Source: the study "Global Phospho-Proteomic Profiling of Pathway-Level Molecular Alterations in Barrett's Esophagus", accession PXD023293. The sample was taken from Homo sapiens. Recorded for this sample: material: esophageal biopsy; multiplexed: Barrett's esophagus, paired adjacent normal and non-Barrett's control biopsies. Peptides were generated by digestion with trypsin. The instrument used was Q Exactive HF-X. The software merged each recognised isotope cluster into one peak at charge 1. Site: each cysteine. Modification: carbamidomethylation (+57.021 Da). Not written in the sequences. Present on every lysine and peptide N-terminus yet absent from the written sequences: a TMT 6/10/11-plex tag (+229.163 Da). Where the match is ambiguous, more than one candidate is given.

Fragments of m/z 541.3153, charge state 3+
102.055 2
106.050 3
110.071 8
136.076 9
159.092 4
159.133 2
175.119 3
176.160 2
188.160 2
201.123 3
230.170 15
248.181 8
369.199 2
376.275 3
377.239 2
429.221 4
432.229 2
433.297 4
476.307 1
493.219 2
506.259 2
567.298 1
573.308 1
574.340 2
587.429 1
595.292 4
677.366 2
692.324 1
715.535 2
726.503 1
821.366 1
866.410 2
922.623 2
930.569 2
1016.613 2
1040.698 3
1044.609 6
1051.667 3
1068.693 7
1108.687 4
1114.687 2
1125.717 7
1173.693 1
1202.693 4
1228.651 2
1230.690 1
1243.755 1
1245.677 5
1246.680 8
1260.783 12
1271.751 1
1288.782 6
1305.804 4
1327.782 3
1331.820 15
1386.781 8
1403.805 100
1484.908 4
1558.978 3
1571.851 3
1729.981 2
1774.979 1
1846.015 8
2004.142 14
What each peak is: y1+ +S (106.050); b5+ (1068.693); b6+ +G (1125.717); b7+ +Y (1288.782); b8+ +D (1403.805); y2-H2O+ (201.123); b2-NH3+ (726.503); b4-NH3+ (922.623); b5-NH3+ (1051.667); b6-NH3+ (1108.687); b7-NH3+ (1271.751); b8-NH3+ (1386.781); a2+ (715.535); a5+ (1040.698); a7+ (1260.783); immonium E (102.055); immonium Y (136.076); cleaved tag (230.170)
Matches: {"RKPVEGYDIS": "high, 99%"}
PTMs: only the fixed ones; Elemental formula: C67[13C]8H122N16[15N]2O21; Precursor error: -0.0 ppm; Share of listed intensity explained: 54%; Cleavages seen: 5 of 9; Source protein: Actin-related protein 2/3 complex subunit 4 (ARPC4, P59998); Measured neutral mass: 1620.924 Da; Cleavage: one end was not made by the enzyme